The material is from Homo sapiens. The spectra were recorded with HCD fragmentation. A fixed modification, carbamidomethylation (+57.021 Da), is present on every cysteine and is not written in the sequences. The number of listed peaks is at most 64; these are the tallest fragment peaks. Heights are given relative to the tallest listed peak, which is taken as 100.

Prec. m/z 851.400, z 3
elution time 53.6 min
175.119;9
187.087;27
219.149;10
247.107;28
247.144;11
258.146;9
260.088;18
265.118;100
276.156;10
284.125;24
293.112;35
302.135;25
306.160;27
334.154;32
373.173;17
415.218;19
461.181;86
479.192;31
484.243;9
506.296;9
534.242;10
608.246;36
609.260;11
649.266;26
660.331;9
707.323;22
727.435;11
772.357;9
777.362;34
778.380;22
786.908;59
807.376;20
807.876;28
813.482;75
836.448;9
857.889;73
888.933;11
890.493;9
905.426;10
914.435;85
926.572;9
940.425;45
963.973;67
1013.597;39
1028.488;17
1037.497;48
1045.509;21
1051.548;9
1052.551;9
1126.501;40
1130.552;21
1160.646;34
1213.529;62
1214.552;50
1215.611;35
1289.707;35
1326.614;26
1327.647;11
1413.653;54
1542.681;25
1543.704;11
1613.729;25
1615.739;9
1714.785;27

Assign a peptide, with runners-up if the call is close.
EYWFVLTAESLSWYKDEEEK
P(correct): 0.99

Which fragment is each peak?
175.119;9 ?
187.087;27 ?
219.149;10 FV-CO internal
247.107;28 ?
247.144;11 FV internal
258.146;9 y2-H2O
260.088;18 ?
265.118;100 a2
276.156;10 y2
284.125;24 TAE-H2O internal
293.112;35 b2
302.135;25 TAE internal
306.160;27 WF-CO internal
334.154;32 WF internal
373.173;17 KDE internal
415.218;19 LTAE internal
461.181;86 b3-H2O
479.192;31 b3
484.243;9 ?
506.296;9 ?
534.242;10 y4
608.246;36 b4-H2O
609.260;11 ?
649.266;26 y5
660.331;9 ?
707.323;22 y11^2
727.435;11 ?
772.357;9 ?
777.362;34 y6
778.380;22 ?
786.908;59 ?
807.376;20 y13^2
807.876;28 y13^2 isotope
813.482;75 ?
836.448;9 ?
857.889;73 y14^2
888.933;11 ?
890.493;9 ?
905.426;10 y15-H2O^2
914.435;85 y15^2
926.572;9 ?
940.425;45 y7
963.973;67 y16^2
1013.597;39 ?
1028.488;17 y17-H2O^2
1037.497;48 y17^2
1045.509;21 ?
1051.548;9 ?
1052.551;9 ?
1126.501;40 y8
1130.552;21 y18^2
1160.646;34 ?
1213.529;62 y9
1214.552;50 ?
1215.611;35 ?
1289.707;35 ?
1326.614;26 y10
1327.647;11 ?
1413.653;54 y11
1542.681;25 y12
1543.704;11 ?
1613.729;25 y13
1615.739;9 ?
1714.785;27 y14

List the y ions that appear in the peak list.
y2, y4, y5, y6, y7, y8, y9, y10, y11, y12, y13, y14, y15, y16, y17 and y18.

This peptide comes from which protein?
Dynamin-2 (DNM2, P50570), residues 540 to 559.

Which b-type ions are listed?
b2 and b3.

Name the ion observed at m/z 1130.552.
Ion: y18^2. m/z: 1130.552. Corresponds to the last 18 residues (WFVLTAESLSWYKDEEEK), charge 2+.